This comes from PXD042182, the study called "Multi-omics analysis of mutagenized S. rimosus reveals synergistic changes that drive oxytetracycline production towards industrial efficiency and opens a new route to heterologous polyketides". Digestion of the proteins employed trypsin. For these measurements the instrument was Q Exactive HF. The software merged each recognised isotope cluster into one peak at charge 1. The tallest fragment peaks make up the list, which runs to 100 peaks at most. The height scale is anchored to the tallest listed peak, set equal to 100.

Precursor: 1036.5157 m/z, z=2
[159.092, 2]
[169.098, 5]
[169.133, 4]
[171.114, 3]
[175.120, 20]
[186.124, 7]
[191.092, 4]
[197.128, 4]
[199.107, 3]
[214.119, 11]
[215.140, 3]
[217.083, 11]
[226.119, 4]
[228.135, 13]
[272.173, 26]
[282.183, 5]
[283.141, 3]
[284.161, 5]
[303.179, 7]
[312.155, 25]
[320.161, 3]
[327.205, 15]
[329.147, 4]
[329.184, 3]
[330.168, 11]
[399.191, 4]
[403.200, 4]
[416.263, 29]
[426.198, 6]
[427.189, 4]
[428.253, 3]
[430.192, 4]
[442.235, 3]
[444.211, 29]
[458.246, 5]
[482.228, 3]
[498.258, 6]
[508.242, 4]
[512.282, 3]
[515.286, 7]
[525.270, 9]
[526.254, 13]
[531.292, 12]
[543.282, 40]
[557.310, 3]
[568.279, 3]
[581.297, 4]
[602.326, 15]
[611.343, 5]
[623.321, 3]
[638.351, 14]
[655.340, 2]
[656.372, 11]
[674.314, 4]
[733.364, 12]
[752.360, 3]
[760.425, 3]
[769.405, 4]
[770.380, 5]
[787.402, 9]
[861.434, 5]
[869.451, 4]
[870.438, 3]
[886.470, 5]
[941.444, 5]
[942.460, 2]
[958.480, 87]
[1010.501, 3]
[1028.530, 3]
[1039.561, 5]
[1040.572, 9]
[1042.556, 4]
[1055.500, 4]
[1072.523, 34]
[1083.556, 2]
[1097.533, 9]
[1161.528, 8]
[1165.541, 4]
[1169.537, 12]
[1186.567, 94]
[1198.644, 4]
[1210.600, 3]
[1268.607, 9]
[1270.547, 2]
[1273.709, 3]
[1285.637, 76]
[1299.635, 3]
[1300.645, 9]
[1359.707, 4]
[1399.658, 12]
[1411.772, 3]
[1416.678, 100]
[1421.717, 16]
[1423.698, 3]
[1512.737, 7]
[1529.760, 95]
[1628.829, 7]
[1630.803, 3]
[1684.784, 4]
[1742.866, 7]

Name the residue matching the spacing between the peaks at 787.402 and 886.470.
The match is valine (V): gap 99.068, residue mass 99.068.

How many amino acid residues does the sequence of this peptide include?
The peptide has 18 residues.

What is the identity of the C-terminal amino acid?
R (arginine).

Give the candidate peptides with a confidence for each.
DTINVLMVNNPQMADLQR 99%

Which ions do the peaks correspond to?
y1 = 175.12, y2 = 303.18, y3 = 416.26, y4 = 531.29, y5 = 602.33, y6 = 733.36, y7 = 861.43, y8 = 958.48, y9 = 1072.52, y10 = 1186.57, y11 = 1285.64, y12 = 1416.68, y13 = 1529.76, y14 = 1628.83, y15 = 1742.87, b2 = 217.08, b3 = 330.17, b4 = 444.21, b5 = 543.28, b7 = 787.40, b8 = 886.47, y9-NH3 = 1055.50, y10-NH3 = 1169.54, y11-NH3 = 1268.61, y12-NH3 = 1399.66, y13-NH3 = 1512.74, b3-H2O = 312.16, b4-H2O = 426.20, b5-H2O = 525.27, b5-NH3 = 526.25, b6-H2O = 638.35, b7-NH3 = 770.38, b8-NH3 = 869.45, b10-NH3 = 1097.53, a5 = 515.29, internal NV-CO = 186.12, internal TI-H2O = 197.13, internal NV = 214.12, internal TI = 215.14, internal PQ = 226.12, internal IN = 228.14, internal INV = 327.21, internal TIN = 329.18, internal TINV = 428.25, internal NVLM = 458.25

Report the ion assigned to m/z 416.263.
Ion y3 is the peak at m/z 416.263: the last 3 residues (LQR), charge 1+.

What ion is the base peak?
The ion y12 accounts for m/z 1416.678: the last 12 residues (MVNNPQMADLQR), charge 1+.

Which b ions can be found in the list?
b2, b3, b4, b5, b7 and b8.